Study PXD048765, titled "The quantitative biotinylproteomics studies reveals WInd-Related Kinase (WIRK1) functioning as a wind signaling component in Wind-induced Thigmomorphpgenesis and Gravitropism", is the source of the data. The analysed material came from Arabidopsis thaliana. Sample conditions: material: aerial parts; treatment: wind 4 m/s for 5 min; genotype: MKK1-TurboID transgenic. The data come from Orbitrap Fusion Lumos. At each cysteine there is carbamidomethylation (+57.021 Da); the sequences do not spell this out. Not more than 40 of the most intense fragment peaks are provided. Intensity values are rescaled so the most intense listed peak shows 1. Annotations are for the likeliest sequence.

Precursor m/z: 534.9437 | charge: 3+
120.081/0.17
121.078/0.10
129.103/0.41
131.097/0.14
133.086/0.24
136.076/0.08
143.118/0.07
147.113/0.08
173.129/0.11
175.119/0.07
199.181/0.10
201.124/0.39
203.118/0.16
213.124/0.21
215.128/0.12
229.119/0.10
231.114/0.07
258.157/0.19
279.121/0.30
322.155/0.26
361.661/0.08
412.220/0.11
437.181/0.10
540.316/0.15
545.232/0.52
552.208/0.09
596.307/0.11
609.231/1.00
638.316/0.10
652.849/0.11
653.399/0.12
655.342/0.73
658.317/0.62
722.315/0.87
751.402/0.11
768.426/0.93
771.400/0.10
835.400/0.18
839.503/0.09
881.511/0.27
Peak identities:
y1 +R 175.119
y2 +M[Oxidation] 322.155
y3 +D 437.181
y4 +D 552.208
y5 +G 609.231
y6 +L 722.315
y6^2 361.661
y7 +L 835.400
b2 +DL 229.119
b6 655.342
b7 +I 768.426
b8 +L 881.511
y2-CH4SO 258.157
y5-CH4SO 545.232
y6-CH4SO 658.317
y7-CH4SO 771.400
b6-NH3 638.316
b7-NH3 751.402
a2 201.124
internal PSNI 412.220
Rank 1: DLKPSNILLGDDM[Oxidation]R 0.99
PTMs: oxidation on M13
Theoretical neutral mass: 1601.8083 Da
Precursor mass error: +0.6 ppm
Matched intensity: 70%
Bonds covered: 9 of 13
Neutral mass: 1601.809 Da
Residues the ladder does not order: D1-L2, K3-N6